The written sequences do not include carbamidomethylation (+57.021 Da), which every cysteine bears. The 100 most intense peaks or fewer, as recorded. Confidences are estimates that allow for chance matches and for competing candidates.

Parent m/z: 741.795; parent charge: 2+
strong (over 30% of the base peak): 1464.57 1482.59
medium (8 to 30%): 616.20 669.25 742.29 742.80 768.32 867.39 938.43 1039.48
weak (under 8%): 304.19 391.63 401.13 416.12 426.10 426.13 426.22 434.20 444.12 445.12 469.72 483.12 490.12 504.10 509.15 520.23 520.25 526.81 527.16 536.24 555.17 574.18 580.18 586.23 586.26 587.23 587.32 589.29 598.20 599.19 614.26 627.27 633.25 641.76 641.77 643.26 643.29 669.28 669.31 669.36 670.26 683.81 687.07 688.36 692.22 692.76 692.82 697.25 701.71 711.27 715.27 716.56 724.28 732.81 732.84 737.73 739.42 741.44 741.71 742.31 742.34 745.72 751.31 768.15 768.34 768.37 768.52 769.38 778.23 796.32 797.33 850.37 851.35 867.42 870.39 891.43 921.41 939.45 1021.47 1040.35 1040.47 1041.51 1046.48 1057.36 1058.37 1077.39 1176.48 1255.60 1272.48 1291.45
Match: EAY[+79.9663]TAVVY[+79.9663]HNR
Match probability: 99%
Also possible: none found
PTMs: phosphorylation on Y3 and phosphorylation on Y8
Molecular formula: C59H89N17O24P2
Calculated monoisotopic mass: 1481.5742 Da
Share of listed intensity explained: 42%
Bond coverage: 7 of 10
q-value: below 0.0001
Organism: Homo sapiens
Observed mass: 1481.575 Da
Residues the ladder does not order: E1-A2, H9-R11
Annotated peaks:
| m/z | ion |
|---|---|
| 1482.59 | parent |
| 768.32 | y5 |
| 669.25 | y4 |
| 867.39 | y6 |
| 938.43 | y7 |
| 616.20 | b5 |
| 1039.48 | y8 |
| 641.76 | y9++ |
| 469.72 | y7++ |
| 715.27 | b6 |
| 426.22 | y3 |
| 751.31 | y5-NH3 |
| 520.25 | y8++ |
| 527.16 | b4-H2O |
| 426.10 | b3-H2O |
| 434.20 | y6++ |
| 444.12 | b3 |
| 697.25 | b6-H2O |
| 1058.37 | b8 13C |
| 1057.36 | b8 |
| 850.37 | y6-NH3 |
| 633.25 | y9-NH3++ |
| 796.32 | b7-H2O |
| 1021.47 | y8-H2O |
| 445.12 | b3 13C |
| 598.20 | b5-H2O |
| 1291.45 | b10-NH3 |
| 921.41 | y7-NH3 |
| 416.12 | a3 |

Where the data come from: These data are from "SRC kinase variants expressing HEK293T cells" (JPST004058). The analysed material came from Homo sapiens. Experimental condition: strain: HEK293T; material: cell lysate; extract: TiO2 phosphopeptide enrichment. Proteolysis was carried out with trypsin.